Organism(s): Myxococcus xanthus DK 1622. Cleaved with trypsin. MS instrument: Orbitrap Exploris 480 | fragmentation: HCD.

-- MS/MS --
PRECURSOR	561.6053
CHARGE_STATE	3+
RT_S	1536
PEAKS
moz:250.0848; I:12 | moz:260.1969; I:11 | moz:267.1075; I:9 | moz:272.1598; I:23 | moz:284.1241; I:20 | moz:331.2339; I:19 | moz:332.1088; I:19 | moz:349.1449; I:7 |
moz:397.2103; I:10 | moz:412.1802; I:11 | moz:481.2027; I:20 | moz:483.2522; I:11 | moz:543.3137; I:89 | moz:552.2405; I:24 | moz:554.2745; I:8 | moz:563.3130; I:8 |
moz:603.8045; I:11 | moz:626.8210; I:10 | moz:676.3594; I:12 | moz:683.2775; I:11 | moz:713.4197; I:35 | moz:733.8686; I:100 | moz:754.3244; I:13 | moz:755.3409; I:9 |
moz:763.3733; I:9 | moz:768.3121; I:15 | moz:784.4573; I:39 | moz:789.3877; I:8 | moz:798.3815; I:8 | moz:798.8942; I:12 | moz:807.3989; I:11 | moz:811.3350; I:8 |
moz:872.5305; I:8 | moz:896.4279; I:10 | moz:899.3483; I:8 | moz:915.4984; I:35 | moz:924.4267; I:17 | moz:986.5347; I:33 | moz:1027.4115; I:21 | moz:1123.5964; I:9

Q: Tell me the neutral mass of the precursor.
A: Result 1681.794 Da; calc: (m/z − 1.00728) × 3.

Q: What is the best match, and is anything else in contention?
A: SEDVEHAMAGLPDALK
Confidence: 99%
Alternative assignments: none

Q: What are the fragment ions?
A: 260.1969 (y2); 331.2339 (y3); 543.3137 (y5); 272.1598 (y5²⁺); 713.4197 (y7); 784.4573 (y8); 915.4984 (y9); 986.5347 (y10); 1123.5964 (y11); 626.8210 (y12²⁺); 676.3594 (y13²⁺); 733.8686 (y14²⁺); 332.1088 (b3); 349.1449 (b6²⁺); 768.3121 (b7); 899.3483 (b8); 1027.4115 (b10); 789.3877 (y15-H2O²⁺); 267.1075 (internal-EH); 284.1241 (internal-PDA); 397.2103 (internal-LPDA); 481.2027 (internal-DVEH)

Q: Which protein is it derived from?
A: Serine/threonine protein kinase (MXAN_4479, Q1D3X5), residues 290 to 305.